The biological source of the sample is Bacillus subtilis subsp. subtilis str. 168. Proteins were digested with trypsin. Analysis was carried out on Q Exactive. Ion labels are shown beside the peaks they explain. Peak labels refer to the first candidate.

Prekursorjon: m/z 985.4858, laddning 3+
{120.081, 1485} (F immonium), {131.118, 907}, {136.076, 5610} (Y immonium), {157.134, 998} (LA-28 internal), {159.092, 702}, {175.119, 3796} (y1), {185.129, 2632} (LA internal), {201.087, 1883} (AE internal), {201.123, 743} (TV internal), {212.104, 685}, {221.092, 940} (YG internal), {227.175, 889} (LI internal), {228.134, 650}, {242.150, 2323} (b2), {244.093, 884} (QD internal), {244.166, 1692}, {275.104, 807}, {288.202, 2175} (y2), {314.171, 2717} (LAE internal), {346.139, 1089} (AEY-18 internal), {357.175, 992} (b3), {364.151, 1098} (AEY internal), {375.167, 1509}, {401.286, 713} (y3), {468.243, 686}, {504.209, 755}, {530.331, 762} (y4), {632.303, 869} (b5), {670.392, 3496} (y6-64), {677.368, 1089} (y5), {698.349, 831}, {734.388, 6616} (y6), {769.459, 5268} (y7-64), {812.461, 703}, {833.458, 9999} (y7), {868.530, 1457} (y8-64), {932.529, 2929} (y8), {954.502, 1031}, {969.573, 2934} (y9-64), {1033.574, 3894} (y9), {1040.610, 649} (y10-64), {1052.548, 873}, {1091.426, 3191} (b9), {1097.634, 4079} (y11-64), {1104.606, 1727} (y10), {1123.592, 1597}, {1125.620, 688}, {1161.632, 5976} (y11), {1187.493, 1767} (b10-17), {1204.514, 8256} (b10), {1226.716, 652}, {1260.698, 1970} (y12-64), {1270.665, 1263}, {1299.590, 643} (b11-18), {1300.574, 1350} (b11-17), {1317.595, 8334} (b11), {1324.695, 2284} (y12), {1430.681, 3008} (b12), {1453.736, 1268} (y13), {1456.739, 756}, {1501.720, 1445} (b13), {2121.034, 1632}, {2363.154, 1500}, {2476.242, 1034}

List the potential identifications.
LQDQFNDDDLILAEYGATVVGM[Oxidation]EILR (confident)

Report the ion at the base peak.
m/z 833.458 corresponds to y7, i.e. the last 7 residues (VGMEILR), charge 1+.

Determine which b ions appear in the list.
b2, b3, b5, b9, b10, b11, b12 and b13.